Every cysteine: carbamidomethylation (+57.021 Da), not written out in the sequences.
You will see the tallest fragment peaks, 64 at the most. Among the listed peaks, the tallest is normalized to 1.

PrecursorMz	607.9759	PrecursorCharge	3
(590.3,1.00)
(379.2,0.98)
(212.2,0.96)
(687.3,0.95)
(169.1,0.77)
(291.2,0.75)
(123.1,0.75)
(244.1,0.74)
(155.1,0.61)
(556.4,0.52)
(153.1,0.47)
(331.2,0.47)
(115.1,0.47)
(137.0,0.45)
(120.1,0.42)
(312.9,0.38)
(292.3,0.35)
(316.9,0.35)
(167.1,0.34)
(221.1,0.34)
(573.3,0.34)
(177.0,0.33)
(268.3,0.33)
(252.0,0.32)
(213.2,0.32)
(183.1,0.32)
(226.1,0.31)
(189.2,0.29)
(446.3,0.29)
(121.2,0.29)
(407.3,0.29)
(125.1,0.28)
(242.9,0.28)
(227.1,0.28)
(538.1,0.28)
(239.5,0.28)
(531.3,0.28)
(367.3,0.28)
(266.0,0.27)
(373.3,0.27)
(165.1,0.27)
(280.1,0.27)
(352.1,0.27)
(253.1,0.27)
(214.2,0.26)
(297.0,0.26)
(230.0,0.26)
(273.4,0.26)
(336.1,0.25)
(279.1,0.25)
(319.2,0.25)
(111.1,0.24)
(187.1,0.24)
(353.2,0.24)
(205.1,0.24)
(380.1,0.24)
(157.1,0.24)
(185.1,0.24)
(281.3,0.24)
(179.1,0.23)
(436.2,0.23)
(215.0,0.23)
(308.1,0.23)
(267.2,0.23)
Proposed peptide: MGFIEDVETIMAQIPK
Match confidence: high, 90%
Other possibilities: none found
Mods: none
Theoretical neutral mass: 1820.9052 Da
Backbone bonds with an ion: 5 of 15
Labelled peaks:
244.1  y2
556.4  y5
687.3  y6
189.2  b2
336.1  b3
226.1  y2-H2O
308.1  a3
120.1  imm. F

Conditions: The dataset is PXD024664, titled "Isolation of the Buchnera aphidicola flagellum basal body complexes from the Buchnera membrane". Biological source: Buchnera aphidicola str. APS (Acyrthosiphon pisum). Sample details: strain: APS (symbiont of Acyrthosiphon pisum); material: Buchnera cells isolated from pea aphids; host: Acyrthosiphon pisum line LSR1, 4th instar. Digestion: trypsin. Instrument | Orbitrap Fusion. The fragment scans are low resolution (about ±0.5 m/z).